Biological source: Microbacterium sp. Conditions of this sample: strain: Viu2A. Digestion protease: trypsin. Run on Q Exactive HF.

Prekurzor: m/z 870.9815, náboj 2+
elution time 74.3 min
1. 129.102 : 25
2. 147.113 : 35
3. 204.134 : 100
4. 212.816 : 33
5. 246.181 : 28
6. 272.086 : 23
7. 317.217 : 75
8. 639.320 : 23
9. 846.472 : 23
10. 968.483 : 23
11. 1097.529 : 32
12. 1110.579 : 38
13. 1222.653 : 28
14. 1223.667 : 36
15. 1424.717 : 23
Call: NGRVPDETVELTLIGK
Conf.: 0.90
Mods: none | Precursor error: +3.8 ppm | Share of listed intensity explained: 58% | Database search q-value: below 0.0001 | Measured neutral mass: 1739.948 Da
Ions assigned: [(204.134, "y2"), (317.217, "y3"), (147.113, "y1"), (1097.529, "b10"), (129.102, "y1-H2O"), (968.483, "b9"), (639.320, "b6")]